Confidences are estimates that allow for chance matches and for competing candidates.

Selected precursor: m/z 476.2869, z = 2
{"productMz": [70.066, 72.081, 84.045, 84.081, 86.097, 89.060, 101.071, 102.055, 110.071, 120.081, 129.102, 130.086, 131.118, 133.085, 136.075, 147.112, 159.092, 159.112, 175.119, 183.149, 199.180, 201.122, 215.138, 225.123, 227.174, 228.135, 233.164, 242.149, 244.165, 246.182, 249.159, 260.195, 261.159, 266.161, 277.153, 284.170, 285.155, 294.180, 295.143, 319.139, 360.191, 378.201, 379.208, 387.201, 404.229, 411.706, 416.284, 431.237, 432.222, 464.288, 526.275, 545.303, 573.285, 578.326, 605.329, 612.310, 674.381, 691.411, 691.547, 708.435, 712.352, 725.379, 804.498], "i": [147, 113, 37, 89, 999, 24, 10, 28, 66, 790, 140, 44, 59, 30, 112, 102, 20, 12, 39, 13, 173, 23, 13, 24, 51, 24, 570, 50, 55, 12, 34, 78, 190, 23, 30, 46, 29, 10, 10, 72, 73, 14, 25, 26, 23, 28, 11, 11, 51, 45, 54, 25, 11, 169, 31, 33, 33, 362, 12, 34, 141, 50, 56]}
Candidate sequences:
* FLINGFLK (0.99)
Chemical formula: C48H74N10O10 | Calculated mass: 950.5589 Da | Error: +0.3 ppm | Matched intensity: 72% | Bonds covered: 7 of 7 | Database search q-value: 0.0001 | Species: Nasonia vitripennis | Measured neutral mass: 950.559 Da | Order not fixed by the main ion series: none
Peak annotations: 86.097 -> imm L/I; 120.081 -> imm F; 233.164 -> a2; 691.411 -> y6; 261.159 -> b2; 199.180 -> internal-LI-CO; 578.326 -> y5; 129.102 -> y1-H2O; 147.112 -> y1; 84.081 -> imm K-NH3; 260.195 -> y2; 319.139 -> internal-NGF; 804.498 -> y7; 432.222 -> internal-INGF; 227.174 -> internal-LI; 464.288 -> y4; 130.086 -> y1-NH3; 674.381 -> y6-NH3; 285.155 -> internal-ING; 545.303 -> b5; 228.135 -> internal-IN

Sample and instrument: The sample derives from Nasonia vitripennis. Digest: trypsin. Analysis was carried out on Q Exactive HF.